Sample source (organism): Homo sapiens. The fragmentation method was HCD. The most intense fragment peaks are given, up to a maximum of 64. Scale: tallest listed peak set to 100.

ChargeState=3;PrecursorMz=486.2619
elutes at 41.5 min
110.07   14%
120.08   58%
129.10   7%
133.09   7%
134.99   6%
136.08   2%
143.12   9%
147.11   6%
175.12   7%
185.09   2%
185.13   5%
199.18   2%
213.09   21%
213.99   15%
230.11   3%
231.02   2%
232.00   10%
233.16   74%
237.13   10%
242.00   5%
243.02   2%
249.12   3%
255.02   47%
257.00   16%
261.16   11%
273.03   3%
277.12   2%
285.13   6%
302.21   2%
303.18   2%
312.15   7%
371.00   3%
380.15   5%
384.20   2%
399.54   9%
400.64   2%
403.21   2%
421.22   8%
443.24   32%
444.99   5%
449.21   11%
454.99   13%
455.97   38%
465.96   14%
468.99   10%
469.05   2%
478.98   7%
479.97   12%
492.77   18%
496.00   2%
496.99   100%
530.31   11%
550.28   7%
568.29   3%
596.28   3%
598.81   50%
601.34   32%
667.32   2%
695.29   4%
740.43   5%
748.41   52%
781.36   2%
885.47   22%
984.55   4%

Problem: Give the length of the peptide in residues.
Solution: A total of 12 residues.

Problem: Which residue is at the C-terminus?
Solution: The residue is arginine (R).

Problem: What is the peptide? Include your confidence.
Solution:
- FIPDVHFANLQR, 99%

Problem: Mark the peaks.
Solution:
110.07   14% imm(H)
120.08   58% imm(F)
129.10   7% ?
133.09   7% ?
134.99   6% ?
136.08   2% ?
143.12   9% ?
147.11   6% ?
175.12   7% y1
185.09   2% PD-CO internal
185.13   5% ?
199.18   2% ?
213.09   21% PD internal
213.99   15% ?
230.11   3% ?
231.02   2% ?
232.00   10% ?
233.16   74% a2
237.13   10% VH internal
242.00   5% ?
243.02   2% ?
249.12   3% ?
255.02   47% ?
257.00   16% ?
261.16   11% b2
273.03   3% ?
277.12   2% ?
285.13   6% HF internal
302.21   2% ?
303.18   2% y2
312.15   7% PDV internal
371.00   3% ?
380.15   5% ?
384.20   2% VHF internal
399.54   9% y10 3+
400.64   2% ?
403.21   2% ?
421.22   8% ?
443.24   32% y7 2+
444.99   5% ?
449.21   11% PDVH internal
454.99   13% ?
455.97   38% ?
465.96   14% ?
468.99   10% ?
469.05   2% ?
478.98   7% ?
479.97   12% ?
492.77   18% y8 2+
496.00   2% ?
496.99   100% ?
530.31   11% y4
550.28   7% y9 2+
568.29   3% ?
596.28   3% PDVHF internal
598.81   50% y10 2+
601.34   32% y5
667.32   2% PDVHFA internal
695.29   4% ?
740.43   5% ?
748.41   52% y6
781.36   2% ?
885.47   22% y7
984.55   4% ?